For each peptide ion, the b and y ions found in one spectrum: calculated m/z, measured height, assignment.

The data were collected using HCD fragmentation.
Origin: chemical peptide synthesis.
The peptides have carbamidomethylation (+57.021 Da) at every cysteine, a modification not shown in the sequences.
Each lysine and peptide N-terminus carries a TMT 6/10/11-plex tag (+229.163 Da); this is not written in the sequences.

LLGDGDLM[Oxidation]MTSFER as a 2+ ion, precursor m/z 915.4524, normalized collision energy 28
(175.119, 460) y1
(343.254, 770) b1
(451.230, 50) y3
(456.338, 480) b2
(513.360, 80) b3
(538.262, 70) y4
(628.387, 1000) b4
(639.310, 30) y5
(770.350, 50) y6
(800.435, 660) b6
(913.519, 130) b7
(1030.470, 260) y8
(1060.555, 60) b8
(1202.518, 260) y10
(1317.545, 40) y11
(1374.566, 110) y12
(1379.675, 40) b11
(1487.651, 110) y13
(1655.786, 70) b13

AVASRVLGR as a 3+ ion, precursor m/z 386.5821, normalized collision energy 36
(175.119, 880) y1
(232.140, 380) y2
(300.701, 50) y5++
(301.207, 690) b1
(344.217, 40) y6++
(345.224, 810) y3
(357.727, 550) b5++
(379.735, 140) y7++
(400.276, 1000) b2
(407.261, 90) b6++
(429.269, 320) y8++
(444.293, 770) y4
(463.803, 90) b7++
(471.313, 710) b3
(492.314, 180) b8++
(558.345, 320) b4
(687.426, 40) y6
(758.463, 50) y7

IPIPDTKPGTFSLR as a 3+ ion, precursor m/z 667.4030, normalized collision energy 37
(175.119, 220) y1
(288.203, 20) y2
(343.254, 990) b1
(375.235, 10) y3
(440.307, 50) b2
(522.303, 20) y4
(553.391, 170) b3
(567.845, 40) y8++
(612.392, 200) b7++
(618.369, 990) y9++
(623.351, 10) y5
(675.883, 20) y10++
(680.373, 20) y6
(689.429, 10) b9++
(724.409, 1000) y11++
(739.953, 20) b10++
(765.471, 200) b5
(777.425, 340) y7
(780.951, 80) y12++
(813.487, 30) b11++
(829.477, 860) y13++
(857.003, 60) b12++
(866.518, 10) b6
(913.545, 40) b13++
(1134.683, 20) y8
(1235.731, 50) y9
(1350.758, 10) y10
(1447.811, 180) y11

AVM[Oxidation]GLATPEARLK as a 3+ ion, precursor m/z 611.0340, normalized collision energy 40
(301.207, 550) b1
(323.234, 30) y3++
(358.753, 1000) y4++
(376.276, 300) y1
(400.276, 320) b2
(471.800, 590) y6++
(489.360, 320) y2
(522.324, 80) y7++
(547.311, 40) b3
(557.843, 100) y8++
(604.333, 190) b4
(614.385, 60) y9++
(642.896, 220) y10++
(645.461, 20) y3
(765.947, 20) y12++
(788.454, 90) b6
(889.501, 60) b7
(942.593, 330) y6
(1043.641, 140) y7
(1114.678, 170) y8
(1227.762, 40) y9
(1284.784, 100) y10

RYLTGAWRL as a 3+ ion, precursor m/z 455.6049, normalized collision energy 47
(132.102, 89) y1
(193.639, 1000) b1++
(275.171, 139) b2++
(288.203, 190) y2
(331.713, 51) b3++
(382.237, 101) b4++
(386.271, 266) b1
(410.748, 544) b5++
(446.266, 203) b6++
(474.282, 253) y3
(539.306, 63) b7++
(545.319, 177) y4
(549.335, 76) b2
(602.341, 519) y5
(703.389, 557) y6
(816.473, 89) y7
(820.488, 279) b5
(891.525, 152) b6

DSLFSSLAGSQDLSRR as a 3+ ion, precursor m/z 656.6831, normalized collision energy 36
(175.119, 590) y1
(209.630, 60) y3++
(266.172, 1000) y4++
(323.685, 70) y5++
(345.197, 220) b1
(387.714, 60) y6++
(418.252, 50) y3
(431.230, 40) y7++
(432.229, 180) b2
(459.741, 160) y8++
(495.260, 170) y9++
(531.336, 130) y4
(545.313, 720) b3
(551.802, 60) y10++
(595.318, 90) y11++
(638.834, 60) y12++
(646.363, 80) y5
(692.382, 380) b4
(712.368, 130) y13++
(768.910, 90) y14++
(779.414, 290) b5
(812.426, 480) y15++
(861.454, 70) y7
(866.446, 700) b6
(897.465, 320) b15++
(918.475, 120) y8
(979.530, 180) b7
(989.512, 130) y9
(1050.567, 170) b8
(1107.588, 90) b9
(1194.620, 60) b10
(1437.706, 180) b12

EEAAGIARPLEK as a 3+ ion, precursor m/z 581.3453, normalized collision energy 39
(358.231, 350) y4++
(359.213, 410) b1
(376.276, 600) y1
(436.282, 50) y5++
(471.800, 60) y6++
(488.255, 350) b2
(505.318, 450) y2
(514.290, 750) b8++
(528.342, 30) y7++
(556.853, 90) y8++
(559.292, 280) b3
(562.817, 20) b9++
(592.372, 110) y9++
(618.402, 200) y3
(627.890, 310) y10++
(630.330, 230) b4
(683.880, 140) b11++
(687.351, 780) b5
(692.411, 280) y11++
(715.455, 1000) y4
(800.435, 300) b6
(871.472, 130) b7
(942.593, 20) y6
(1027.573, 30) b8
(1112.699, 20) y8
(1183.736, 20) y9

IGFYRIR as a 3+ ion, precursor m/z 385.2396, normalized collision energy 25
(144.605, 20) y2++
(175.119, 640) y1
(222.656, 30) y3++
(288.203, 370) y2
(304.187, 70) y4++
(343.254, 140) b1
(377.722, 30) y5++
(400.276, 1000) b2
(406.232, 220) y6++
(433.758, 830) b5++
(444.304, 30) y3
(490.300, 190) b6++
(547.344, 900) b3
(607.367, 30) y4
(710.407, 100) b4
(811.457, 90) y6

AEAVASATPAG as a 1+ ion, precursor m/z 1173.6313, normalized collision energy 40
(244.129, 90) y3
(301.207, 320) b1
(345.177, 10) y4
(430.250, 1000) b2
(501.287, 970) b3
(600.355, 440) b4
(671.393, 270) b5
(758.425, 160) b6
(829.462, 30) b7

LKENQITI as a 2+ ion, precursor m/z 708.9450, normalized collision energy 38
(132.102, 20) y1
(233.150, 80) y2
(343.254, 40) b1
(472.302, 230) b4++
(536.332, 1000) b5++
(592.874, 350) b6++
(643.398, 160) b7++
(829.555, 10) b3
(943.598, 40) b4
(1071.656, 40) b5
(1074.636, 20) y7